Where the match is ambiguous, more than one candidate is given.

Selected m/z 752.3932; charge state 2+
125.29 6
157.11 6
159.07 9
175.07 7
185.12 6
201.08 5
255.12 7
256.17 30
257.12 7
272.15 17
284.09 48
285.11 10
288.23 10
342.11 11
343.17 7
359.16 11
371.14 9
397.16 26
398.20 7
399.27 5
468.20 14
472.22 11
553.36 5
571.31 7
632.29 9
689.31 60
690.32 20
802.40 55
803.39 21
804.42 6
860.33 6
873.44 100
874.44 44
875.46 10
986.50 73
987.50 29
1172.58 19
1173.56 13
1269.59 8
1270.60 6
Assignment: FSPWLALGC[+57.0215]LSPR, 0.99
Elemental formula: C70H106N18O17S
Precursor error: +1.0 ppm
Share of listed intensity explained: 70%
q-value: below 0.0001
From protein: Cryptochrome DASH (Tery_4538, Q10W56)
Residues: 250-262
Species: Trichodesmium erythraeum
Precursor neutral mass: 1502.772 Da
Assignments: {"y1": 175.07, "y2": 272.15, "y3": 359.16, "y4": 472.22, "y5": 632.29, "y6": 689.31, "y7": 802.40, "y8": 873.44, "y9": 986.50, "y10": 1172.58, "y11": 1269.59, "y1-H2O": 157.11, "y2-NH3": 255.12, "y3-NH3": 342.11, "W immonium": 159.07, "y6+i": 690.32, "y7+i": 803.39, "y8+i": 874.44, "y9+i": 987.50, "y10+i": 1173.56, "y11+i": 1270.60}

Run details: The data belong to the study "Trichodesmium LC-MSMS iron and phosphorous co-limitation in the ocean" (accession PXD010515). The sample is from Trichodesmium erythraeum IMS101. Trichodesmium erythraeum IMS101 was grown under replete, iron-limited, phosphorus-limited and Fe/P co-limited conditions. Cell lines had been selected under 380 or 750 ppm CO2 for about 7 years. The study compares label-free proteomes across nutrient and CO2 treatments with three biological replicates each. Recorded for this sample: strain: IMS101. For digestion, trypsin was used. The data come from Orbitrap Fusion. The fragment scans are low resolution (about ±0.5 m/z).